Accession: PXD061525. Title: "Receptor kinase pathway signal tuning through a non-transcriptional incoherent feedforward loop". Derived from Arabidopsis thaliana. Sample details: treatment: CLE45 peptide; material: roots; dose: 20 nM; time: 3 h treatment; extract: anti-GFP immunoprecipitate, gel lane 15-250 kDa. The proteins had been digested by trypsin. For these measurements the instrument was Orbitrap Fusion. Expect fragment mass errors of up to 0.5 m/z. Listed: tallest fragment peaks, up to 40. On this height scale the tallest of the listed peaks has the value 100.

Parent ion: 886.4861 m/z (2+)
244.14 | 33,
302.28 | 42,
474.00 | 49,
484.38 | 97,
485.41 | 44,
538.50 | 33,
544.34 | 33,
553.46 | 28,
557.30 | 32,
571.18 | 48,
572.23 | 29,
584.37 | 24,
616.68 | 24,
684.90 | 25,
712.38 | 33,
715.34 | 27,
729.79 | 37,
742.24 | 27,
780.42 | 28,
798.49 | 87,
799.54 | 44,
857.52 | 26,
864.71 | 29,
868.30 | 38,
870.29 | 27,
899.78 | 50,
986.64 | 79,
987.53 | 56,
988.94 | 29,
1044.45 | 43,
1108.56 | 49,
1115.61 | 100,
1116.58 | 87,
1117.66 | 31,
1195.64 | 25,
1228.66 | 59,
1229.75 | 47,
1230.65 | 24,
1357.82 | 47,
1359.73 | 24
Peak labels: y4 (484.38), y8 (798.49), y9 (899.78), y10 (986.64), y11 (1115.61), y12 (1228.66), y13 (1357.82), b3 (302.28), b5 (544.34), y8 13C (799.54), y10 13C (987.53), y11 13C (1116.58), y12 13C (1229.75)
Best hit: GLMLEIESTGSAVPVLR - near certain, 99%
Mods: none | Molecular formula: C77H134N20O25S | Mass error: +1.5 ppm | Bonds covered: 8 of 16 | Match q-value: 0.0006 | Order taken from the database: G1-M3, G10-V13, P14-R17